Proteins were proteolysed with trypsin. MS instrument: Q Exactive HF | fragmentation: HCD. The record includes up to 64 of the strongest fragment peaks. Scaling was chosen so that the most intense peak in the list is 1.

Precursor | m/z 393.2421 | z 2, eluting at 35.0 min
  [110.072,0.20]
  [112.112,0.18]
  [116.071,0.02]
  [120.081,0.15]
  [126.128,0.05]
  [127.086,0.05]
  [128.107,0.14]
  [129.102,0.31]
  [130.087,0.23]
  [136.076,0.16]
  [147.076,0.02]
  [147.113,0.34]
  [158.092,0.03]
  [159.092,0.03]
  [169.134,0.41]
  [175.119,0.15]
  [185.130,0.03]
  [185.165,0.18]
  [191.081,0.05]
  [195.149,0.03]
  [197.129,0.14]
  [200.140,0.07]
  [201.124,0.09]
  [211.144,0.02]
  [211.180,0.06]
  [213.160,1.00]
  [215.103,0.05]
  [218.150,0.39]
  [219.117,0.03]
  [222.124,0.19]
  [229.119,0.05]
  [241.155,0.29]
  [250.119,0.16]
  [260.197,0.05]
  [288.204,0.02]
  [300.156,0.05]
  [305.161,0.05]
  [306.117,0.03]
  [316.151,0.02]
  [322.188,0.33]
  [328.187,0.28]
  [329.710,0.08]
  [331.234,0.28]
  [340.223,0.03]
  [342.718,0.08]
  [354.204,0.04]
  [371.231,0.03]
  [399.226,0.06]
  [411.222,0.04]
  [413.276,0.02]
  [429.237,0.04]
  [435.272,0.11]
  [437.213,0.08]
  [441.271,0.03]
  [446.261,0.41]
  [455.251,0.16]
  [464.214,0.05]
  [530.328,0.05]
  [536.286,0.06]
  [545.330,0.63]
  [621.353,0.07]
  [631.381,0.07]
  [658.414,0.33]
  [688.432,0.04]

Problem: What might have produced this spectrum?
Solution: [Delta:H(2)C(2)]-TLVDIAK (probable)

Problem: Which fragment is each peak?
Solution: {"147.113": "y1", "218.150": "y2", "331.234": "y3", "446.261": "y4", "545.330": "y5", "658.414": "y6", "329.710": "y6 2+", "241.155": "b2", "340.223": "b3", "455.251": "b4", "129.102": "y1-H2O", "130.087": "y1-NH3", "200.140": "y2-H2O", "201.124": "y2-NH3", "429.237": "y4-NH3", "213.160": "a2", "185.130": "internal IA", "215.103": "internal VD", "229.119": "internal DI", "300.156": "internal DIA", "328.187": "internal LVD", "399.226": "internal VDIA", "441.271": "internal LVDI"}